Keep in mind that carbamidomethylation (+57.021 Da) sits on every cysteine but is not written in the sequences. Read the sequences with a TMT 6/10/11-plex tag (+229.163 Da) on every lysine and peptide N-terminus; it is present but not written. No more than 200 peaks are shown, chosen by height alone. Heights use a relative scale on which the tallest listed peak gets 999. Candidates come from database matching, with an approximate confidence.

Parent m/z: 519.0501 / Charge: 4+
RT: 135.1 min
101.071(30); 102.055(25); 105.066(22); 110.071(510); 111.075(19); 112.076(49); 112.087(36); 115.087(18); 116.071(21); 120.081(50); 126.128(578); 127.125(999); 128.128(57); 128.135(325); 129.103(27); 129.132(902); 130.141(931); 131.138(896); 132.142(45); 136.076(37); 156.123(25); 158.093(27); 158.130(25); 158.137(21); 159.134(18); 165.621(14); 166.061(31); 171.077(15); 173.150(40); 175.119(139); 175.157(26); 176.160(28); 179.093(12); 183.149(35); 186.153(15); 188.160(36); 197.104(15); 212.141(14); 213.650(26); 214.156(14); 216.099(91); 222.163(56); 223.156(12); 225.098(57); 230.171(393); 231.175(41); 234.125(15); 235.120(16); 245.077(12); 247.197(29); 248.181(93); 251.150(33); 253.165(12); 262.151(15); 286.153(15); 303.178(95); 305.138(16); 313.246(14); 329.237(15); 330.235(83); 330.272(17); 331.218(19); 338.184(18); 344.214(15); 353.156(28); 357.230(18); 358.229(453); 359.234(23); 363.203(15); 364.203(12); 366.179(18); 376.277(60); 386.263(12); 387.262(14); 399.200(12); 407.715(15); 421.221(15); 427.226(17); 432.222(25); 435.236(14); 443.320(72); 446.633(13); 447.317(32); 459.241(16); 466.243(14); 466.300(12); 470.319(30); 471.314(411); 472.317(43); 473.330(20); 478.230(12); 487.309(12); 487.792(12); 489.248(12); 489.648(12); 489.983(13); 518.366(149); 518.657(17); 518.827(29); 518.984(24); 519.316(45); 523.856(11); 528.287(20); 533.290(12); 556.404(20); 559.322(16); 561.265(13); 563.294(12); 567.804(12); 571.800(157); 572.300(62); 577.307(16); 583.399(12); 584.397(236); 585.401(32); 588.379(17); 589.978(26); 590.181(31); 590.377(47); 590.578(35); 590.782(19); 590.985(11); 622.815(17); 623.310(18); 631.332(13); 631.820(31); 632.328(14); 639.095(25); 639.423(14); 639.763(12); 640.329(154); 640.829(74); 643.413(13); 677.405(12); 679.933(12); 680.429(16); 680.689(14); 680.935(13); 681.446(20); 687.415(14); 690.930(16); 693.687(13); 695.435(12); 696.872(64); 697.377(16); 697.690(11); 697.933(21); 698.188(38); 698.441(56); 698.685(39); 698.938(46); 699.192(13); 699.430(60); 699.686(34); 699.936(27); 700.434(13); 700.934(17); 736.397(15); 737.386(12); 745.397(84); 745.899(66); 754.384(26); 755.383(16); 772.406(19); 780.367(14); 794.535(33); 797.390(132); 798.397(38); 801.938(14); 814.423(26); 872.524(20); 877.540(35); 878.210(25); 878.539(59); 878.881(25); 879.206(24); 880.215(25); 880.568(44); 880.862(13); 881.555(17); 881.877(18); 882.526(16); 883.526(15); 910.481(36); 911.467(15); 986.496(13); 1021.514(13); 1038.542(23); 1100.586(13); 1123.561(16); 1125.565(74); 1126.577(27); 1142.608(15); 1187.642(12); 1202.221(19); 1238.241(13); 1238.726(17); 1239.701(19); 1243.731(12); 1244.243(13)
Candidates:
* QILPLHSQIPREEQR: very strong, 99%
Molecular formula: C88[13C]4H154N27[15N]O26; Precursor mass error: +0.9 ppm; Bonds covered: 12 of 14; Protein match: ATP-dependent RNA helicase A (Dhx9, O70133); Residues: 684-698; Species: Mus musculus; Specificity: one end was not made by the enzyme; Stretches of unproven order: Q8-I9, P10-R11
Assigned peaks: 101.071: imm. Q, 102.055: imm. E, 110.071: imm. H, 111.075: imm. H isotope, 112.087: imm. R-NH3, 126.128: reporter ion, 127.125: reporter ion, 128.128: reporter ion, 128.135: reporter ion, 129.132: reporter ion, 130.141: reporter ion, 131.138: reporter ion, 132.142: reporter ion isotope, 158.093: y1-NH3, 175.119: y1, 197.104: internal HS-CO, 216.099: internal SQ, 223.156: internal LH-CO, 225.098: internal HS, 230.171: intact tag, 231.175: intact tag isotope, 251.150: internal LH, 286.153: y2-NH3, 303.178: y2, 330.235: a1, 338.184: internal LHS, 353.156: internal HSQ, 358.229: b1, 359.234: b1 isotope, 399.200: y6-NH3^2, 407.715: y6^2, 427.226: y10^3, 432.222: y3, 435.236: internal PLHS, 443.320: a2, 466.243: internal LHSQ, 466.300: b6^2, 471.314: b2, 472.317: b2 isotope, 528.287: y8^2, 556.404: a3, 561.265: y4, 563.294: internal PLHSQ, 571.800: y9^2, 572.300: y9^2 isotope, 584.397: b3, 585.401: b3 isotope, 631.820: y10-NH3^2, 640.329: y10^2, 640.829: y10^2 isotope, 681.446: b4, 696.872: y11^2, 697.377: y11^2 isotope, 736.397: y12-H2O^2, 745.397: y12^2, 745.899: y12^2 isotope, 794.535: b5, 797.390: y6-NH3, 798.397: y6-NH3 isotope, 801.938: y13^2, 814.423: y6, 910.481: y7-NH3, 1038.542: y8-NH3, 1125.565: y9-NH3, 1126.577: y9-NH3 isotope

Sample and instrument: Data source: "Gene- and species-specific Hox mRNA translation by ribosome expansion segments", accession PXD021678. organism=Mus musculus. Experimental condition: strain: C3H/10T1/2; material: cell lysate; extract: 4xS1m aptamer RNA pulldown, RNase A eluate. Enzyme: trypsin. The fragmentation method was HCD, and the measurements were made on LTQ Orbitrap Elite.